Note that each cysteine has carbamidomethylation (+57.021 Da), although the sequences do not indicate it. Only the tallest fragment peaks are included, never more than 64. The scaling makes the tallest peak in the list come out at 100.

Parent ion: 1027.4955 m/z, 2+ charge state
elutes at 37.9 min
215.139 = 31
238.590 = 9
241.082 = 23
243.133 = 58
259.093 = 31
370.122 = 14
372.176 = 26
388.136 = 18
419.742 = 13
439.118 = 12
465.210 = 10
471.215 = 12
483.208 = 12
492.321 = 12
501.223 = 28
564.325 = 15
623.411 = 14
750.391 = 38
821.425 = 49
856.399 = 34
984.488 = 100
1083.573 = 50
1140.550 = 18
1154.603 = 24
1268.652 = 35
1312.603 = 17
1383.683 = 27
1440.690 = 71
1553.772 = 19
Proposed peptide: IEEELGDNAVYAGENFRK, almost certain
Formula: C89H136N24O32
Calculated monoisotopic mass: 2052.9752 Da
Error: +0.6 ppm
Intensity explained: 81%
Bonds covered: 12 of 17
Peak annotations: 984.488 [y8] | 1440.690 [y13] | 243.133 [b2] | 1083.573 [y9] | 821.425 [y7] | 750.391 [y6] | 1268.652 [y11] | 215.139 [a2] | 259.093 [int. EE] | 501.223 [b4] | 1383.683 [y12] | 372.176 [b3] | 1154.603 [y10] | 241.082 [int. EE-H2O] | 1553.772 [y14] | 388.136 [int. EEE] | 564.325 [y4] | 370.122 [int. EEE-H2O] | 483.208 [b4-H2O]

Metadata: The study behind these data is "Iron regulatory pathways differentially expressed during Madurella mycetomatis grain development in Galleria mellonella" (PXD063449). The origin of the sample is Madurella mycetomatis. The sample: strain: MM55; material: mycelia; treatment: iron limitation; time: 7 days; medium: iron-deplete yeast nitrogen base with glucose and glutamine, pH 6.5; extract: SDS lysate, FASP tryptic digest. The protease used was trypsin. The mass spectrometer used was Q Exactive, with HCD as the fragmentation method.